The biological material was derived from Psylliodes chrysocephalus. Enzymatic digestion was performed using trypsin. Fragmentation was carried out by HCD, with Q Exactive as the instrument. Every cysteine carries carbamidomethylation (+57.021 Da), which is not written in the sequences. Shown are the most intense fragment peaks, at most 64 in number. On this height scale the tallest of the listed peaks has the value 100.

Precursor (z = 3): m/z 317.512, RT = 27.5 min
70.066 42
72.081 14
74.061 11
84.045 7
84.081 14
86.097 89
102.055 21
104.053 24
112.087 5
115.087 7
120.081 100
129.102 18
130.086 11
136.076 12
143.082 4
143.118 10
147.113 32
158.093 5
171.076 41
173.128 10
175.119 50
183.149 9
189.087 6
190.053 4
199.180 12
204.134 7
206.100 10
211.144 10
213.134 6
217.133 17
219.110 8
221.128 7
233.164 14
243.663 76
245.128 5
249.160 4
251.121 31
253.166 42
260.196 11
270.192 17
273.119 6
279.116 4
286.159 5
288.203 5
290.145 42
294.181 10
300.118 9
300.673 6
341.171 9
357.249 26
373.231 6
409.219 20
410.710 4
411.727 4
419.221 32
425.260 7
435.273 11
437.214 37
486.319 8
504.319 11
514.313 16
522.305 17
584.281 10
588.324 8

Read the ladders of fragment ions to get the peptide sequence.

Precursor neutral mass is 949.514 Da (m/z 317.512, charge state 3+).

Take water plus a proton (19.018) as the start and read the y series from the C-terminus:
y1 175.119: +156.101 = R
y2 290.145: +115.026 = D
y3 437.214: +147.069 = F
y4 584.281: +147.067 = F
Mass difference, last y ion to MH+: 366.24 = unidentified residues

Beginning at a proton (1.007), read the b ions from the N-terminus:
b2 270.192: +269.185 = a gap, perhaps L/I + R
b4 514.313: +244.121 = a gap, perhaps F + P, or L/I + M
Beyond the last b ion, up to the whole peptide (MH+, less water): 418.20 = unidentified residues

From b 270.192, y 584.281 and the neutral mass: 97.06 = P

Combined: {269.185}PFFDR. These steps give only the mass of each gap.

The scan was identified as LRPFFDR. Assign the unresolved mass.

The gap of 269.185 is LR, calculated 269.185.
The peptide's calculated mass is 949.513 Da.

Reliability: almost certain, 99%
Peak assignments:
- 70.066: immonium P
- 86.097: immonium L/I
- 112.087: immonium R-NH3
- 120.081: immonium F
- 158.093: y1-NH3
- 175.119: y1
- 217.133: internal PF-CO
- 219.110: y3²⁺
- 245.128: internal PF
- 253.166: b2-NH3
- 270.192: b2
- 273.119: y2-NH3
- 290.145: y2
- 341.171: y5²⁺
- 410.710: y6-NH3²⁺
- 419.221: y6²⁺
- 437.214: y3
- 486.319: a4
- 514.313: b4
- 584.281: y4